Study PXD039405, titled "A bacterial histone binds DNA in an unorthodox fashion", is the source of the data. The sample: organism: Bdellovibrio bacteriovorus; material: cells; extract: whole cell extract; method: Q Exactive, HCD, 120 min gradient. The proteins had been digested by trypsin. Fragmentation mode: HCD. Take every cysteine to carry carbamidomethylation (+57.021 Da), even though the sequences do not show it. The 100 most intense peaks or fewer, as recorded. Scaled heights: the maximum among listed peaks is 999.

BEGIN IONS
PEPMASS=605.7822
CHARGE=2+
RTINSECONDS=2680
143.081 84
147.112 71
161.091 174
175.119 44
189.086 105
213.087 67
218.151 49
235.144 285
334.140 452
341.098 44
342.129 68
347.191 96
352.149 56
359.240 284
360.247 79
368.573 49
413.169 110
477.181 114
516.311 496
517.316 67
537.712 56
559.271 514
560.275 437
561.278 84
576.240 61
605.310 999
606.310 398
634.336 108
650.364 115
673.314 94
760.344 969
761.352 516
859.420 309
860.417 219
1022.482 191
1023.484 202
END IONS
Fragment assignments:
ion	m/z
y1	147.112
a2	161.091
b2	189.086
internal PD	213.087
y2	218.151
b3-H2O	334.140
internal PDE	342.129
y3	347.191
b3	352.149
y5	559.271
y6	673.314
y7	760.344
y7 M+1	761.352
y8	859.420
y8 M+1	860.417
y9	1022.482
y9 M+1	1023.484
Top hit: STYVSNPDEAK [99%]
Modifications: none
Calculated mass: 1209.5513 Da
Measured neutral mass: 1209.550 Da